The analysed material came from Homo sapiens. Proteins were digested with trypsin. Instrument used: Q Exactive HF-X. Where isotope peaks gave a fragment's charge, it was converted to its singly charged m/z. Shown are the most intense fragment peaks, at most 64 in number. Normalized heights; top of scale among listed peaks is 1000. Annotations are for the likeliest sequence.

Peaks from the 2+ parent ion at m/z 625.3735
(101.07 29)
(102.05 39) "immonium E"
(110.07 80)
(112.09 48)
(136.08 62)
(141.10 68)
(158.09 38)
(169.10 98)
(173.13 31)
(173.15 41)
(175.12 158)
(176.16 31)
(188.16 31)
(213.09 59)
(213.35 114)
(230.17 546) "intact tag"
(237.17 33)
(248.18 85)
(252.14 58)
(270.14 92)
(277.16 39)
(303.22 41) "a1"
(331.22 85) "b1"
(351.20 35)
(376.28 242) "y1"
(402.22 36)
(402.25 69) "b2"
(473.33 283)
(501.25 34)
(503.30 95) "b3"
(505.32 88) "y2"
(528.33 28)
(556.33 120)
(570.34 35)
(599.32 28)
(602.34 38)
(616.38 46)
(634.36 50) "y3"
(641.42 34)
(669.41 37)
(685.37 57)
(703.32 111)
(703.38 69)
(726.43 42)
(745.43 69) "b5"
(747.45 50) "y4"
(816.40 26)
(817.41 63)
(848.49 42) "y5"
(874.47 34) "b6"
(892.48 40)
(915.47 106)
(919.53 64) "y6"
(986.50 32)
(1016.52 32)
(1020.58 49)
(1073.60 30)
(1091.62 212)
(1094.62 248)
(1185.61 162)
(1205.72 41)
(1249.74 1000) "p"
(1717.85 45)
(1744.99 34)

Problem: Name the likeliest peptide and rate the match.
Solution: (+229.16)-TATLEEK(+229.16), 99%

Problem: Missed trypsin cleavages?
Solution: Count: 0.

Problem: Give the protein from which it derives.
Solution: Large ribosomal subunit protein uL13 (RPL13A, P40429), residues 153 to 159; the same sequence is also encoded elsewhere (other genes: 1).

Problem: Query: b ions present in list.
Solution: b1, b2, b3, b5 and b6.